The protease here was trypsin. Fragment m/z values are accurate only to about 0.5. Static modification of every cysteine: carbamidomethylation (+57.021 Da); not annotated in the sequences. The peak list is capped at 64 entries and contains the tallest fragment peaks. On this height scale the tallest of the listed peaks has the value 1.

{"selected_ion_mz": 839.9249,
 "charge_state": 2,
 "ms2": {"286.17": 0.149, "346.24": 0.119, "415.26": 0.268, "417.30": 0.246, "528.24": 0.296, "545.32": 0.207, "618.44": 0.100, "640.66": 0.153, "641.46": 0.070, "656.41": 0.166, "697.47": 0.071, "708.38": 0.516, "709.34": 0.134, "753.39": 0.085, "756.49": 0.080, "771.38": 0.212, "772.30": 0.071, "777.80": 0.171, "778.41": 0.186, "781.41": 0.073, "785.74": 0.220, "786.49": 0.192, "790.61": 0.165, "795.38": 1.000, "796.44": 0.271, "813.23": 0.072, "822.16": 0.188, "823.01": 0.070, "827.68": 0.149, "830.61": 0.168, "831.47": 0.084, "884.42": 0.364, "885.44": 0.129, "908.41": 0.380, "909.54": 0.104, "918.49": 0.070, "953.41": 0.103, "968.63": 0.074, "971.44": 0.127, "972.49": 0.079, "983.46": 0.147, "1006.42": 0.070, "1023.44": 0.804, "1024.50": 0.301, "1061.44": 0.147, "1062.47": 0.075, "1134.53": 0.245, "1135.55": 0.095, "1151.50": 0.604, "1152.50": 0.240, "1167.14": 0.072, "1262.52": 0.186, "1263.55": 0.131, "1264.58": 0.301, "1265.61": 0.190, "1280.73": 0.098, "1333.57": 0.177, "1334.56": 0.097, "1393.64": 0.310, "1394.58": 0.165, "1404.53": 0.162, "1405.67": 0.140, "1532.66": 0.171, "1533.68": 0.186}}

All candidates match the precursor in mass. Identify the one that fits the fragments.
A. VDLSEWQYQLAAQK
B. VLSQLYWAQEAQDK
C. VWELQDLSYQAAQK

Choose C, VWELQDLSYQAAQK.

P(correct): 0.99
Peaks accounted for:
286.17 b2
346.24 y3
415.26 b3
417.30 y4
528.24 b4
545.32 y5
656.41 b5
697.47 y12^2
708.38 y6
709.34 y6 isotope
753.39 b6-H2O
771.38 b6
772.30 b6 isotope
778.41 y7-NH3
781.41 y13-H2O^2
790.61 y13^2
795.38 y7
796.44 y7 isotope
884.42 b7
885.44 b7 isotope
908.41 y8
909.54 y8 isotope
953.41 b8-H2O
971.44 b8
972.49 b8 isotope
1006.42 y9-NH3
1023.44 y9
1024.50 y9 isotope
1134.53 b9
1135.55 b9 isotope
1151.50 y10
1152.50 y10 isotope
1262.52 b10
1263.55 b10 isotope
1264.58 y11
1265.61 y11 isotope
1333.57 b11
1334.56 b11 isotope
1393.64 y12
1394.58 y12 isotope
1404.53 b12
1405.67 b12 isotope
1532.66 b13
1533.68 b13 isotope